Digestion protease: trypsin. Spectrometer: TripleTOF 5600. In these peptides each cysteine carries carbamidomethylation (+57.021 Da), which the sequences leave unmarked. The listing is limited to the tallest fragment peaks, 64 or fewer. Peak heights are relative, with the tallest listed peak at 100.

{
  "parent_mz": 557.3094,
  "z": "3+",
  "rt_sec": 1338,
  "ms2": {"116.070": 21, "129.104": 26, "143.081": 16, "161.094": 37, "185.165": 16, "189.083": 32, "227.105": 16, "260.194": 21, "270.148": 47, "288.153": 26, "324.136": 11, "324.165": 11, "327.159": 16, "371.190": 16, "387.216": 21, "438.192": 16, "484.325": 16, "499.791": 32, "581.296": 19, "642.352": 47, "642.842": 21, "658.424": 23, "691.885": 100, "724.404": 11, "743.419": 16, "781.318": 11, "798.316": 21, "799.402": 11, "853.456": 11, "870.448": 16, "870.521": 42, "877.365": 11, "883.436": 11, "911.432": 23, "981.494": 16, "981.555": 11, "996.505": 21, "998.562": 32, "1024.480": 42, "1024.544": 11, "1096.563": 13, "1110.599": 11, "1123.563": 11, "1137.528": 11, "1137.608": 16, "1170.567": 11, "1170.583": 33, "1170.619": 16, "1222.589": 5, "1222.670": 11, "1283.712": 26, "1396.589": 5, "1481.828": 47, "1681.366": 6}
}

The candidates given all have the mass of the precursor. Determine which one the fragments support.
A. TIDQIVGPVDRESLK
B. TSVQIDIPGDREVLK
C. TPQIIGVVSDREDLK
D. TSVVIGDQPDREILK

D

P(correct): 0.99
Fragment annotation:
m/z 161.094: a2
m/z 189.083: b2
m/z 260.194: y2
m/z 270.148: b3-H2O
m/z 288.153: b3
m/z 499.791: y8^2
m/z 642.352: y11^2
m/z 658.424: y5
m/z 691.885: y12^2
m/z 870.521: y7
m/z 981.555: y8-NH3
m/z 998.562: y8
m/z 1096.563: y9-NH3
m/z 1170.619: y10
m/z 1283.712: y11
m/z 1481.828: y13